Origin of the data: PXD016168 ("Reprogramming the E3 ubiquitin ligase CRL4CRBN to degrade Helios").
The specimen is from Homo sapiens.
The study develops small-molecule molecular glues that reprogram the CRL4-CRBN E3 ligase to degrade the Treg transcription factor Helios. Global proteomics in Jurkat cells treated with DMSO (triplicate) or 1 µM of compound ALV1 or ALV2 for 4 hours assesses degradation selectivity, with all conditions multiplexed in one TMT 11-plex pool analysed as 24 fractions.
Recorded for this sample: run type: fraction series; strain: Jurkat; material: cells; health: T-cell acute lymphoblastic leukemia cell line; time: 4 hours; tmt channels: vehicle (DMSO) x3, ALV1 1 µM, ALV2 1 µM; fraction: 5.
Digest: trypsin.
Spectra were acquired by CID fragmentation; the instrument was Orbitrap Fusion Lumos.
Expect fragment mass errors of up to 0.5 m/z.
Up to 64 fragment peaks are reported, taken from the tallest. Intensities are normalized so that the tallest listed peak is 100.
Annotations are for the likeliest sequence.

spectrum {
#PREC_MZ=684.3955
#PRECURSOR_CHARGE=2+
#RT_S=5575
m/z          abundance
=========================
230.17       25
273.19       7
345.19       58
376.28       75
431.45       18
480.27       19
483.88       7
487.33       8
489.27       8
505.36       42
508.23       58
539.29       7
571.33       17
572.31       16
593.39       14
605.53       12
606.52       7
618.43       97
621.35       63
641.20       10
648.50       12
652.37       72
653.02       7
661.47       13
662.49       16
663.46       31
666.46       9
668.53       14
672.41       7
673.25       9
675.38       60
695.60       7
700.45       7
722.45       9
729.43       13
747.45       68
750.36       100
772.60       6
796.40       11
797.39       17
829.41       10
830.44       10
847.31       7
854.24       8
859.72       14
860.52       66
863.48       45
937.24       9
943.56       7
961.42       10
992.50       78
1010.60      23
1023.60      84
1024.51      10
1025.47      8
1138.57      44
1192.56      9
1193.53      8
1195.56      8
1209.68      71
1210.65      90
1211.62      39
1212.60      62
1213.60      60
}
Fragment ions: y1 +K[TMT6plex] (376.28), y2 +E (505.36), y3 +L (618.43), y4 +E (747.45), y5 +L (860.52), y6 +Y (1023.60), b1 +[TMT6plex]-D (345.19), b2 +Y (508.23), b3 +L (621.35), b4 +E (750.36), b5 +L (863.48), b6 +E (992.50), y2-18 (487.33), y4-18 (729.43), a2 (480.27), a3 (593.39), parent-18^2+ (675.38), y6 M+1 (1024.51)
Potential peptides:
1. [TMT6plex]-DYLELEK[TMT6plex]	99%
Chemical formula: C57[13C]8H104N10[15N]2O19
Calculated monoisotopic mass: 1366.7750 Da
Backbone bonds with an ion: 6 of 6
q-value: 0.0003
From protein: Protein HEXIM2 (HEXIM2, Q96MH2)
Protein's organism: Homo sapiens
Neutral mass: 1366.776 Da